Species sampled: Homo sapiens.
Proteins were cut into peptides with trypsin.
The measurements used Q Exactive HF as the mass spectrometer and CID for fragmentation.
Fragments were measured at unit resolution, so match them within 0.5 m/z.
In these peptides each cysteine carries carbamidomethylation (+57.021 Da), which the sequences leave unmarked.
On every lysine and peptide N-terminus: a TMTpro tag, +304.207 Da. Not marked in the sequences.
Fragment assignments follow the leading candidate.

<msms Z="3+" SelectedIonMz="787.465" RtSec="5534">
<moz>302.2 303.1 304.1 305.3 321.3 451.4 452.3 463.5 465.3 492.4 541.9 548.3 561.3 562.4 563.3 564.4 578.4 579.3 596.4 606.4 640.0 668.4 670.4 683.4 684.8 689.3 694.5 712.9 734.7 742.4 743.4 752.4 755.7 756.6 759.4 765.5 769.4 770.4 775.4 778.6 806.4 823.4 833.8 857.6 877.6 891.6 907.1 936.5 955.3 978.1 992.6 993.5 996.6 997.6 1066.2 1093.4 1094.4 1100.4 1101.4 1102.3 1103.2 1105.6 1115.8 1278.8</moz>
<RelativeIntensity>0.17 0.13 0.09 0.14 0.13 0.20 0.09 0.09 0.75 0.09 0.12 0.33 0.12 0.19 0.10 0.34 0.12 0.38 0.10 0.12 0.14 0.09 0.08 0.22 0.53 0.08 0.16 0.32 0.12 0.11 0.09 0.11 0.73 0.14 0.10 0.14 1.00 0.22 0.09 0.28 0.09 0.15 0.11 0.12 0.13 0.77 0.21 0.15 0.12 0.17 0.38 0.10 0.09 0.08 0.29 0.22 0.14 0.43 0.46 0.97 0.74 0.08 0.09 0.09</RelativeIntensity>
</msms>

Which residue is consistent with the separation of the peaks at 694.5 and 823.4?
Observed 128.9, residue mass 129.0, matched to glutamate (E).

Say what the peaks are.
451.4 y1+ +K
579.3 y2+ +Q
694.5 y3+ +D
823.4 y4+ +E
936.5 y5+ +I
684.8 y6++ +K
742.4 y7++ +D
978.1 y12++
606.4 b3+ +TSL
877.6 b6+ +TVA
992.6 b7+ +D
712.9 b8++ +K
769.4 b9++ +I
891.6 b11++ +ED
561.3 y2-H2O+
562.4 y2-NH3+
689.3 b4-H2O+
465.3 a2+
578.4 a3+
806.4 b5+ or y4-NH3+
993.5 b7+ 13C

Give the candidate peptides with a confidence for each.
TSLTVADKIEDQK - 99%

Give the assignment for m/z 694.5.
Peak m/z 694.5 -> y3+: the last 3 residues (DQK), charge 1+.

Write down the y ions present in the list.
y1, y2, y3, y4, y5, y6, y7 and y12.